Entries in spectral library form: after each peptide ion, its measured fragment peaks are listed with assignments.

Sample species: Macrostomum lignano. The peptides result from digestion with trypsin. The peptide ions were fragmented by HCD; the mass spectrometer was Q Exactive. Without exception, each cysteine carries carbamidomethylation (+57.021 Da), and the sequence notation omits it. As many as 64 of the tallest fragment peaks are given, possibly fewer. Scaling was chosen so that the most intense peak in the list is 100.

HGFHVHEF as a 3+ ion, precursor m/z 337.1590
102.056	7	immonium E
103.055	4	?
110.072	100	immonium H
120.081	63	immonium F
129.103	4	?
130.050	4	?
136.076	2	?
147.077	3	?
156.077	2	?
164.119	1	?
166.061	4	?
166.087	12	y1
167.093	1	a2
173.604	1	?
175.119	1	?
177.103	2	?
195.088	10	b2
209.140	5	int HV-CO
209.466	11	?
220.108	2	?
226.114	9	?
229.788	4	?
231.113	4	?
237.135	6	int HV
239.115	1	int HE-CO
240.112	2	b4++
249.099	2	int HE-H2O
257.139	2	int FH-CO
267.109	2	int HE
275.649	1	?
277.118	3	y2-H2O
285.120	2	?
285.136	1	int FH
314.162	2	a3
324.145	9	b3-H2O
325.656	1	y5-H2O++
342.156	10	b3
344.178	5	?
356.184	1	?
358.176	2	b6++
366.177	1	int VHE
370.152	3	?
396.168	2	?
412.293	1	?
441.226	2	int GFHV
451.221	4	a4
469.219	2	?
479.215	7	b4
550.290	8	a5
578.284	7	b5
Confidence in the match: 98%